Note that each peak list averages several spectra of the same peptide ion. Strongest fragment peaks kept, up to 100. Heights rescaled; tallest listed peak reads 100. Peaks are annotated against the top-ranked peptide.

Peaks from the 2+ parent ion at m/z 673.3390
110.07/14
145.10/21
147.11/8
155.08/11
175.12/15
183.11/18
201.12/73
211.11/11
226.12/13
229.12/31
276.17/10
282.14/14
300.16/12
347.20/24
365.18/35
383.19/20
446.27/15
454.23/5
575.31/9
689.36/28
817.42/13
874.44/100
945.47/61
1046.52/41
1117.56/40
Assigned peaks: y1 at 175.12; a2 at 201.12; b2-H2O at 211.11; b2 at 229.12; y2 at 276.17; b3-H2O at 282.14; b3 at 300.16; y3 at 347.20; b4-H2O at 383.19; y4 at 446.27; b5-H2O at 454.23; y5 at 575.31; y6 at 689.36; y7 at 817.42; y8 at 874.44; y9 at 945.47; y10 at 1046.52; y11 at 1117.56
Rank 1: EVATAGQNEVATR [99%]
Modified residues: none
Molecular formula: C54H92N18O22
Theoretical neutral mass: 1344.6634 Da
From protein: Glutamine synthetase (glnA, P0A9C5)
Protein's organism: Escherichia coli
Residues the ladder does not order: E1-V2

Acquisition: Organism of origin: Escherichia coli. Fragmentation technique: HCD.